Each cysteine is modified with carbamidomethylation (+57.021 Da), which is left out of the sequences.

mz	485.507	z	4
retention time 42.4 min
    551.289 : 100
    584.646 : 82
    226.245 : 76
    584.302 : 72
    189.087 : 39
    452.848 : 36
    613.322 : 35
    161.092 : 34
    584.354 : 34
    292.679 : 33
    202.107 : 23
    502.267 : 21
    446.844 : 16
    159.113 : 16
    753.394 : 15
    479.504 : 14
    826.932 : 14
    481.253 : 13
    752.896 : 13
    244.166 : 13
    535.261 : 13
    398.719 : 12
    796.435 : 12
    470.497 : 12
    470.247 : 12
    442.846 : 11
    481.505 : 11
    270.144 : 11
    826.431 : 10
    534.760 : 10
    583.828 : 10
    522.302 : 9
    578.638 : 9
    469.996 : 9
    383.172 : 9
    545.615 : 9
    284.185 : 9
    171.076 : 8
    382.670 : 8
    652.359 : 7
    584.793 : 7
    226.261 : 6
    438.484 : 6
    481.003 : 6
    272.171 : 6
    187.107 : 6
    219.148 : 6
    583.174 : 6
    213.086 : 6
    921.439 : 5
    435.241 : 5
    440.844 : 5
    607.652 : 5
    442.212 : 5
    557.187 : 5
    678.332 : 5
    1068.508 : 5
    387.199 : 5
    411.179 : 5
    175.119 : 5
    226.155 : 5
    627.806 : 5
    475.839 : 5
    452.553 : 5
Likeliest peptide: TSVFSNHLEKPDPSKPR (prob. 99%)
PTMs: none
Bonds covered: 10 of 16
Measured neutral mass: 1937.999 Da
Residues whose order the peaks leave open: S5-N6, L8-K10, P11-D12, P13-K15
Annotated peaks: 159.113 internal SV-CO | 161.092 a2+ | 171.076 b2-H2O+ | 175.119 y1+ | 187.107 internal SV | 189.087 b2+ | 213.086 internal PD | 226.155 internal KP | 270.144 b3-H2O+ | 272.171 y2+ | 292.679 y5++ | 398.719 y7++ | 435.241 y11+++ | 438.484 y15++++ | 452.553 b12+++ | 481.003 p-H2O++++ | 481.253 p-NH3++++ | 481.505 p-NH3++++ 13C | 502.267 y13+++ | 551.289 y14+++ | 583.828 y10++ | 584.354 y5+ | 613.322 y16+++ | 652.359 y11++ | 678.332 b12++ | 752.896 y13++ | 753.394 y13++ 13C | 796.435 y7+ | 826.431 y14++ | 826.932 y14++ 13C

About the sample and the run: The sample was obtained from Arabidopsis thaliana. For digestion, trypsin was used. Instrument = Q Exactive; fragmentation = HCD.